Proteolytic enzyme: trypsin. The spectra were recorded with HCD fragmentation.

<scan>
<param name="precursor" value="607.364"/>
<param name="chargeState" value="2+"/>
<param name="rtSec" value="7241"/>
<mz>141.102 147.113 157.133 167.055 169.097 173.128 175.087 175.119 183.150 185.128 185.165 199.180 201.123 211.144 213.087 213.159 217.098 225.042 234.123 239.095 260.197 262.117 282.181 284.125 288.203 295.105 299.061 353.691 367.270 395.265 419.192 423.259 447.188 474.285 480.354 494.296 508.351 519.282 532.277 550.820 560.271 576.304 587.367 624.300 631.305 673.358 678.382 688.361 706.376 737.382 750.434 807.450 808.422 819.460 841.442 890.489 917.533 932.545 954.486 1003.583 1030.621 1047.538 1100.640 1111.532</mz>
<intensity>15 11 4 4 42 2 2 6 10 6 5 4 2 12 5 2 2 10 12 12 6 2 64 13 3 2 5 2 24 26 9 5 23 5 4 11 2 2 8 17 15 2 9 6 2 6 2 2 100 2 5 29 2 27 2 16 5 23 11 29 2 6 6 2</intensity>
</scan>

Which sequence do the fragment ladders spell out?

A neutral mass of 1212.713 Da follows from the precursor at m/z 607.364 with charge 2+.

y series from the C-terminal end, starting value H2O + H+ (19.018):
y1 147.113: +128.095 = K
y2 260.197: +113.084 = L/I
y3 423.259: +163.062 = Y
y4 494.296: +71.037 = A
y6 706.376: +212.080 = a gap consistent with D + P
y7 819.460: +113.084 = L/I
y8 932.545: +113.085 = L/I
y9 1003.583: +71.038 = A
y10 1100.640: +97.057 = P
Last y ion to MH+: 113.08 = L/I

b series, reading in from the N-terminus, initial value a proton (1.007):
b2 211.144: +210.137 = a gap consistent with L/I + P
b3 282.181: +71.037 = A
b4 395.265: +113.084 = L/I
b5 508.351: +113.086 = L/I

These steps get as far as LPALL<212.080>AYLK, leaving the gaps open. Any L could be I.

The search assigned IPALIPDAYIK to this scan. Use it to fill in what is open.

PD weighs 212.080, for the gap of 212.080.
Its calculated mass is 1212.712 Da, and the precursor gives 1212.713.

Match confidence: secure
Ions assigned:
| m/z | ion |
|---|---|
| 706.376 | y6 |
| 282.181 | b3 |
| 169.097 | internal PA |
| 1003.583 | y9 |
| 819.460 | y7 |
| 395.265 | b4 |
| 367.270 | a4 |
| 932.545 | y8 |
| 447.188 | internal PDAY |
| 550.820 | y10^2 |
| 141.102 | internal PA-CO |
| 560.271 | internal PDAYI |
| 284.125 | internal PDA |
| 211.144 | b2 |
| 147.113 | y1 |
| 494.296 | y4 |
| 183.150 | a2 |
| 185.128 | internal AL |
| 260.197 | y2 |
| 1100.640 | y10 |
| 213.087 | internal PD |
| 423.259 | y3 |
| 157.133 | internal AL-CO |
| 480.354 | a5 |
| 353.691 | y6^2 |
| 688.361 | y6-H2O |
| 508.351 | b5 |
Looks chimeric with: NFM(+15.99)GYLWIR (2+), giving y1 175.119, b2 262.117, y2 288.203, y3 474.285, y4 587.367, y5 750.434, y6 807.450, y7 954.486